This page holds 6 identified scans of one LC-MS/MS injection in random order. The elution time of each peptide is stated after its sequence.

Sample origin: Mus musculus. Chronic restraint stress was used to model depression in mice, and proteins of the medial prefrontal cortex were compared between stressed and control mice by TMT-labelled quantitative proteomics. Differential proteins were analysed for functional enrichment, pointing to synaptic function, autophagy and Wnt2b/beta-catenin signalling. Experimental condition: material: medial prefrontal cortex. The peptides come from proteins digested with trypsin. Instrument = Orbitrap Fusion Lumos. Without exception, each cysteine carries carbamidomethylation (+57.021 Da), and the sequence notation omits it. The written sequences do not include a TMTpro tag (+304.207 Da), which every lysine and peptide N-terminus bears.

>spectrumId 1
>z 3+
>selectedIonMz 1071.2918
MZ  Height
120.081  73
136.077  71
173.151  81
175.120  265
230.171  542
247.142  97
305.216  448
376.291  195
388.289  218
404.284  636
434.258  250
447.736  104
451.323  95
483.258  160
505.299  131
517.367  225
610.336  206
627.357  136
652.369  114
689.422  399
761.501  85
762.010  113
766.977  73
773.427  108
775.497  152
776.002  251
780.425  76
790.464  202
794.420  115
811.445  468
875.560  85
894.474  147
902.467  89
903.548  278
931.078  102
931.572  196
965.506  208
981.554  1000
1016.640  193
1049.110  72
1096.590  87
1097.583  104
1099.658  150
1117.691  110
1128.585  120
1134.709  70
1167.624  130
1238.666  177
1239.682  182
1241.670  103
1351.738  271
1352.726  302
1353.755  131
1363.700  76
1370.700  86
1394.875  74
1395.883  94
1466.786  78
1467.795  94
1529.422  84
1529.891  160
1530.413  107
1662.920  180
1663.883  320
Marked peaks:
175.12: y(1)
627.36: y(5)
811.45: y(7)
981.55: y(9)
1096.59: y(10)
1167.62: y(11)
1238.67: y(12)
1351.74: y(13)
1466.79: y(14)
1662.92: y(16)
404.28: b(1)
517.37: b(2)
689.42: b(4)
790.46: b(5)
903.55: b(6)
1016.64: b(7)
1117.69: b(8)
775.50: b(9)²⁺
931.08: b(12)²⁺
610.34: y(5)-NH3
794.42: y(7)-NH3
1099.66: b(8)-H2O
766.98: b(9)-NH3²⁺
376.29: a(1)
875.56: a(6)
305.22: whole tag
776.00: b(9)²⁺+i
931.57: b(12)²⁺+i
1467.80: y(14)+i
ID: VLGDTLLTKPVDIAADGLPSPNQLR
Confidence in the match: very strong
RT: 54.0 min

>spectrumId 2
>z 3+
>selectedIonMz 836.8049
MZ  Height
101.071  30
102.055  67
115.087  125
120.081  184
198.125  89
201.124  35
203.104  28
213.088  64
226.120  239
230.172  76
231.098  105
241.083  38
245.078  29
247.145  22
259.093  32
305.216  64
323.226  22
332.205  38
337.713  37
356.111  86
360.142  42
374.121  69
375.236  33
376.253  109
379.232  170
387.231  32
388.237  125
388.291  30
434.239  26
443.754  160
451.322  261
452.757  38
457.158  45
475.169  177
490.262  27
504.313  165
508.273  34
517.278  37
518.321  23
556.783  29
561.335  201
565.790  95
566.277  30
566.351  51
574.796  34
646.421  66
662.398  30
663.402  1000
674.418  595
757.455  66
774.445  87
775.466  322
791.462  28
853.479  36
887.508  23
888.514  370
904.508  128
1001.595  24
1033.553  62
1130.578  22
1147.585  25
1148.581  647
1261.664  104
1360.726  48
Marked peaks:
451.32: y(1)
566.35: y(2)
663.40: y(3)
332.21: y(3)²⁺
791.46: y(4)
888.51: y(5)
1001.60: y(6)
376.25: b(1)
504.31: b(2)
561.34: b(3)
674.42: b(4)
775.47: b(5)
904.51: b(6)
1033.55: b(7)
1148.58: b(8)
1261.66: b(9)
1360.73: b(10)
387.23: y(4)-H2O²⁺
757.46: b(5)-H2O
1130.58: b(8)-H2O
646.42: a(4)
198.13: internal PQ-CO
203.10: internal TE-CO
213.09: internal PD
226.12: internal PQ
231.10: internal TE
241.08: internal EE-H2O
245.08: internal ED
247.15: internal VF
259.09: internal EE
356.11: internal EED-H2O
360.14: internal TEE
374.12: internal EED
475.17: internal TEED
101.07: imm(Q)
102.06: imm(E)
120.08: imm(F)
305.22: whole tag
ID: AQGLTEEDIVFLPQPDK
Confidence in the match: very strong
RT: 50.5 min

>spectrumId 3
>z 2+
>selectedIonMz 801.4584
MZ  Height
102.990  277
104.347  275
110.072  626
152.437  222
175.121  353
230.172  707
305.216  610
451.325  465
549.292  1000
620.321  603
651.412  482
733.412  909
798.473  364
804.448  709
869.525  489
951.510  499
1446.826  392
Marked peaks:
451.33: y(1)
651.41: y(3)
798.47: y(4)
869.53: y(5)
549.29: b(2)
620.32: b(3)
733.41: b(4)
804.45: b(5)
951.51: b(6)
305.22: whole tag
ID: EDAIAFAEK
Confidence in the match: very strong
RT: 39.5 min

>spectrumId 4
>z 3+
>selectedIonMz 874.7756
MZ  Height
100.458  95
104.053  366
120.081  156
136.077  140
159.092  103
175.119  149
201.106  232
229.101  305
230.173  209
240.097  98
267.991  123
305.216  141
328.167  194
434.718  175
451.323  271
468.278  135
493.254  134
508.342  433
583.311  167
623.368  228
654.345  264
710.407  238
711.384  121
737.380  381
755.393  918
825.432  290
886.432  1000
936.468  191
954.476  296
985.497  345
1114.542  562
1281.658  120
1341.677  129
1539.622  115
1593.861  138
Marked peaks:
451.32: y(1)
508.34: y(2)
623.37: y(3)
710.41: y(4)
825.43: y(5)
954.48: y(6)
468.28: b(1)
583.31: b(2)
654.35: b(3)
755.39: b(4)
886.43: b(5)
985.50: b(6)
1114.54: b(7)
1341.68: b(9)
936.47: y(6)-H2O
737.38: b(4)-H2O
201.11: internal PM-CO
229.10: internal PM
104.05: imm(M)
136.08: imm(Y)
305.22: whole tag
ID: YDATMVEINPMVEDSDGK
Confidence in the match: very strong
RT: 47.1 min

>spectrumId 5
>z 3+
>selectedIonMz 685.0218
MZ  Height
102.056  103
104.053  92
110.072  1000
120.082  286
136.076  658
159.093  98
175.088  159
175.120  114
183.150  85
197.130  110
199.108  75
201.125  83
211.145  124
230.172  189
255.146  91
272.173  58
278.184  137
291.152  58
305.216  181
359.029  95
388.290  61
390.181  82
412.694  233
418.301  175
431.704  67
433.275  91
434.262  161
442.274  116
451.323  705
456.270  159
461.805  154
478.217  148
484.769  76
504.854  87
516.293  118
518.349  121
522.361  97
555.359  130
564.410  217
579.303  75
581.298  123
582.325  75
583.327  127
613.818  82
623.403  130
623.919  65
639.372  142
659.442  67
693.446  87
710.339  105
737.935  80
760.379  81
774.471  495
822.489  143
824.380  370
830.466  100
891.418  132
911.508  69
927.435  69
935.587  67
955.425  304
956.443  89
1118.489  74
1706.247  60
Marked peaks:
451.32: y(1)
564.41: y(2)
693.45: y(3)
822.49: y(4)
935.59: y(5)
434.26: b(1)
581.30: b(2)
710.34: b(3)
824.38: b(4)
955.43: b(5)
1118.49: b(6)
927.44: a(5)
102.06: imm(E)
104.05: imm(M)
136.08: imm(Y)
305.22: whole tag
ID: EM(+15.99)ENMYIEELK
Confidence in the match: very strong
RT: 43.0 min

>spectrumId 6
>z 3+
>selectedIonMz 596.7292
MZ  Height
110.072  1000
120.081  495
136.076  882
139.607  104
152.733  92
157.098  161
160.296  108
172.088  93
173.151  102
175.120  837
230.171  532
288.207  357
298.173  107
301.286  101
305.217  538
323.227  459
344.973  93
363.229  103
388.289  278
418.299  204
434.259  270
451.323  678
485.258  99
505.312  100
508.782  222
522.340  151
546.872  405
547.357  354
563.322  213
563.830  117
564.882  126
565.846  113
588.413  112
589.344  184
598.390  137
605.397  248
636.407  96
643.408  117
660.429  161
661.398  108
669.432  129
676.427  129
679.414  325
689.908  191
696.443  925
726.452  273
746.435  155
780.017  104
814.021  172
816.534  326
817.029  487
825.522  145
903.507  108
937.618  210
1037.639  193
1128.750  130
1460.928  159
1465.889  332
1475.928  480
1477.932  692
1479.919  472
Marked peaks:
175.12: y(1)
288.21: y(2)
696.44: y(6)
1128.75: y(7)
564.88: y(7)²⁺
434.26: b(1)
660.43: b(3)
546.87: b(4)²⁺
679.41: y(6)-NH3
305.22: whole tag
ID: ELIKPPTILR
Confidence in the match: very strong
RT: 38.9 min